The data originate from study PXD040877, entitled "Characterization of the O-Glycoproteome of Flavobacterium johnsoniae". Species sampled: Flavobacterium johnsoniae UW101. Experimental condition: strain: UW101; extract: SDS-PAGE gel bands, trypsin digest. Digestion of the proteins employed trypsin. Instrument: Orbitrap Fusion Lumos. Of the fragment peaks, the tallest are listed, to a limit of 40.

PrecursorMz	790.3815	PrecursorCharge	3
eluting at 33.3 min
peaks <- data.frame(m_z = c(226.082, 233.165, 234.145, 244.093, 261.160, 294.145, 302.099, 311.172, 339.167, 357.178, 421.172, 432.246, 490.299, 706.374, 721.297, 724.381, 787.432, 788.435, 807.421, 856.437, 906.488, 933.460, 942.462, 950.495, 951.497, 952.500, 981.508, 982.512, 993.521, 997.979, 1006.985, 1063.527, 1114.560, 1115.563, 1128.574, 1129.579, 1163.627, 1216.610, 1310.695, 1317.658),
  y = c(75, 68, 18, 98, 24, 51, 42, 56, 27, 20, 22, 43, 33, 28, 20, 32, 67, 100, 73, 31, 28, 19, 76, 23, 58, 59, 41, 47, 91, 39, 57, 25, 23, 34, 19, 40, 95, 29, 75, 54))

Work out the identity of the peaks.
y5 (490.299), y7 (706.374), y8 (807.421), y9 (906.488), y10 (993.521), y12 (1163.627), y13 (1310.695), y14 2+ (724.381), y16 2+ (856.437), y18 2+ (942.462), y19 2+ (1006.985), y20 2+ (1063.527), b2 (244.093), b3 (357.178), y18-H2O 2+ (933.460), y19-H2O 2+ (997.979), b2-H2O (226.082), b3-H2O (339.167), internal-EGN(deam) (302.099)

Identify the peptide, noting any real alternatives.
{"ENIEGN(deam)YTHFGISVTTDASGKK": "95%"}